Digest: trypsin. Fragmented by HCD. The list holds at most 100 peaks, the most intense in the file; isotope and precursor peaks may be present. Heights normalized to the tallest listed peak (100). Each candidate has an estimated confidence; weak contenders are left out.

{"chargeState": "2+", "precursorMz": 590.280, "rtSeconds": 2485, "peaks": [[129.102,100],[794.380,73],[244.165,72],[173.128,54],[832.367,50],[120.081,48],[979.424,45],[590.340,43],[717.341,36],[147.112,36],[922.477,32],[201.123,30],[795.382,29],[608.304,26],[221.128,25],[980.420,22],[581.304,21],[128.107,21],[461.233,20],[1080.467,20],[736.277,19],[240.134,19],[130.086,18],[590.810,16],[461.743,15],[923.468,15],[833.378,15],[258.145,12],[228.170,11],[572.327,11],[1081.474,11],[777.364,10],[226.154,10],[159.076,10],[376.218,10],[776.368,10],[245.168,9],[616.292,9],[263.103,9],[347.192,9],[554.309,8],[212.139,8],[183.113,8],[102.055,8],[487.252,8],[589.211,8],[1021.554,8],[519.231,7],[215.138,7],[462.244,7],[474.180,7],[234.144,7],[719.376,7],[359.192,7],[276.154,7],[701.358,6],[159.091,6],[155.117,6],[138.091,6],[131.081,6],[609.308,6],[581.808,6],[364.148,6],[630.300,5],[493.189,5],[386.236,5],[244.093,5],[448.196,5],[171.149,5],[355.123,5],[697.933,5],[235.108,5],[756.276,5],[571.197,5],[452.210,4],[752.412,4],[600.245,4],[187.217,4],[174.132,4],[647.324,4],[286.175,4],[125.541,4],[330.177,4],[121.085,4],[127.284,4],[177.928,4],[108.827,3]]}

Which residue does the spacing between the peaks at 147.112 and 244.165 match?
The gap amounts to 97.053; the matching residue is proline (P) at residue mass 97.053.

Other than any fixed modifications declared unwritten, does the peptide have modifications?
The answer is no.

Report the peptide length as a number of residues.
10 amino acid residues.

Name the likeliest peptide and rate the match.
- VTFDTEQDPK (confidence 99%)

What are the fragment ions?
m/z 102.055: E immonium
m/z 120.081: F immonium
m/z 121.085: F immonium iso1
m/z 129.102: y1-H2O+
m/z 130.086: y1-NH3+
m/z 147.112: y1+
m/z 173.128: a2+
m/z 174.132: a2+ iso1
m/z 183.113: b2-H2O+
m/z 201.123: b2+
m/z 226.154: y2-H2O+
m/z 244.165: y2+
m/z 245.168: y2+ iso1
m/z 330.177: b3-H2O+
m/z 359.192: y3+
m/z 364.148: internal TFD
m/z 474.180: internal DTEQ
m/z 487.252: y4+
m/z 493.189: internal FDTE
m/z 616.292: y5+
m/z 717.341: y6+
m/z 832.367: y7+
m/z 833.378: y7+ iso1
Another precursor seems to contribute: GTVKWFNAEK/2 at m/z 590.31, with b2+ 159.076, b3+ 258.145, y2+ 276.154, y3+ 347.192, b4+ 386.236, y4+ 461.233, y5+ 608.304, y6+ 794.380, y7+ 922.477